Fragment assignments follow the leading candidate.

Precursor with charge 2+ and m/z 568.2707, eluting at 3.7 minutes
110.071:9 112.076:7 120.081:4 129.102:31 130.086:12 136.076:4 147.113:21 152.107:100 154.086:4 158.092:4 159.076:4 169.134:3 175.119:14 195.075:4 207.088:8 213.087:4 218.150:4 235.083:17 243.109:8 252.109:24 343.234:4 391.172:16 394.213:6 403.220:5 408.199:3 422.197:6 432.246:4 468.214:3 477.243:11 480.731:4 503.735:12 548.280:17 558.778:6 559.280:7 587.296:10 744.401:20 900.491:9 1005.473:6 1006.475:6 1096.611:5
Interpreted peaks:
  147.113 y1 +K
  159.076 b2 +TG
  129.102 y1-H2O
  130.086 y1-NH3
  480.731 y7-NH3 2+
  136.076 imm Y
Top candidate: TGDK[Crotonyl]NNQYK - 0.90
Formula: C48H74N14O18; Monoisotopic mass: 1134.5306 Da; Bond coverage: 2 of 8; Protein: Maltoporin (lamB, Q8X5W7); Position in protein: 361-369; Organism: Escherichia coli; Precursor neutral mass: 1134.527 Da; Residues whose order the peaks leave open: T1-G2, D3-Y8

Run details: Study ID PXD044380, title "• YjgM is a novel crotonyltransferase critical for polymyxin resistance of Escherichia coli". This one is from Escherichia coli. Sample conditions: material: whole-cell protein; genotype: wild type; extract: crotonyl-lysine peptide enrichment. Digest: trypsin. Spectra were acquired by HCD fragmentation; the instrument was Q Exactive.